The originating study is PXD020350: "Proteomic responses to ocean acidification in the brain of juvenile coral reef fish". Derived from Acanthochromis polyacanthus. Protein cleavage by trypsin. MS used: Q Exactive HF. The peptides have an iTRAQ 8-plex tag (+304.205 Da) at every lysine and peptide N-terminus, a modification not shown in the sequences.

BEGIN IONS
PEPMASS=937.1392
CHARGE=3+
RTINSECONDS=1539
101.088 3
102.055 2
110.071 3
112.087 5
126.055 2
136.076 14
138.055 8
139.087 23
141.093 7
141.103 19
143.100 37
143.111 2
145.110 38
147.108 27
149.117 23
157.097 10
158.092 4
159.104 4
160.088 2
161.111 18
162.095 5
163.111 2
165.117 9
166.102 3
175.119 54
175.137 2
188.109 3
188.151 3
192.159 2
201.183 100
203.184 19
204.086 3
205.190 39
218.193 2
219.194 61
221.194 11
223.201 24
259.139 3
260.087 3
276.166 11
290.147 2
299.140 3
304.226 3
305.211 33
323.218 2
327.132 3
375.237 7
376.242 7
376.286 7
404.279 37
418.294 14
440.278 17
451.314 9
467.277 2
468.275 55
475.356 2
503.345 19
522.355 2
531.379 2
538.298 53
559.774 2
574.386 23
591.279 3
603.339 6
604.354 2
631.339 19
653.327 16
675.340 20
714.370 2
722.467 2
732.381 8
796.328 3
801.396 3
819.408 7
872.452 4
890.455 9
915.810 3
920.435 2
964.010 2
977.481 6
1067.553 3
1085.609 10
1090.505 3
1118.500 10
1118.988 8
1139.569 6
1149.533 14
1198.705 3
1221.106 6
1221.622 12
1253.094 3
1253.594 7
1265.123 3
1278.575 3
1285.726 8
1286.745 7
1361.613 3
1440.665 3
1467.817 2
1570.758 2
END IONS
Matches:
- YYTSASGDEM[Oxidation]VSLKDYVTR | 99%
Modified residues: oxidation on M10
Elemental formula: C109[13C]14H193N29[15N]2O41S
Intensity explained: 33%
Bond coverage: 16 of 18
Order not fixed by the main ion series: G7-D8, M10-V11
Fragment assignments: b1 468.275, y1 175.119, y4 538.298, whole tag 305.211, b2 631.339, a1 440.278, y5 653.327, b8 1149.533, imm Y 136.076, y2 276.166, y6 1085.609, b5 890.455, y8 1285.726, b3 732.381, y3 375.237, b4 819.408, b6 977.481, a2 603.339, imm R-NH3 112.087, b5-H2O 872.452, y1-NH3 158.092, precursor-CH4SO(3+) 915.810, y2-NH3 259.139, y7 1198.705, b9 1278.575, b10-CH4SO 1361.613, b4-H2O 801.396, internal SGD 260.087, b3-H2O 714.370, imm E 102.055